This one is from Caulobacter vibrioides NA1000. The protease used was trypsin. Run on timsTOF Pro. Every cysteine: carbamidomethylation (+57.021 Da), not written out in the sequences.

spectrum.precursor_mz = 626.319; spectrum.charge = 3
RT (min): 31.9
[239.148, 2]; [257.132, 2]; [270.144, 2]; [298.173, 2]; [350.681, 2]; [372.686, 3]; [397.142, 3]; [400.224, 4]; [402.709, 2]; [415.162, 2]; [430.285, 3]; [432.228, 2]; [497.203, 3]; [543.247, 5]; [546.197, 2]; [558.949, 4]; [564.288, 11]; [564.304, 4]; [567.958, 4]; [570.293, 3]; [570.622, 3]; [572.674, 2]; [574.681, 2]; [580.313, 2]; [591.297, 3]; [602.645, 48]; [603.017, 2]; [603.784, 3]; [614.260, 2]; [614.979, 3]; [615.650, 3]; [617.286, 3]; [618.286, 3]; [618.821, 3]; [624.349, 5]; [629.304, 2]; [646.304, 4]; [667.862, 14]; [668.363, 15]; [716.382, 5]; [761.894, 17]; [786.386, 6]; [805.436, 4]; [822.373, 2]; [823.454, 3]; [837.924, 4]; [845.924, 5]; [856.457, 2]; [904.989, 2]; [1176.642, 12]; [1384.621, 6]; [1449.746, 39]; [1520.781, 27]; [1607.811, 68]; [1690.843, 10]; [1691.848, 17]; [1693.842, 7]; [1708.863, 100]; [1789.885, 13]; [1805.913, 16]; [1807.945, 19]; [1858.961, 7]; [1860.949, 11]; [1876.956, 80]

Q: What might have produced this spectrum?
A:
- APTSADSALFLSNGDVRR | 99%

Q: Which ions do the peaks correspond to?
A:
b3 270.14
y3 430.29
b6 543.25
y16^3+ 570.29
y16^3+ iso1 570.62
y10-NH3^2+ 580.31
y17^3+ 602.65
y11^2+ 624.35
y12^2+ 667.86
y12^2+ iso1 668.36
y6 716.38
y7-NH3 786.39
y16-H2O^2+ 845.92
y10 1176.64
y13 1449.75
y14 1520.78
y15 1607.81
y16-H2O 1690.84
y16-NH3 1691.85
y16 1708.86
y17 1805.91
p 1876.96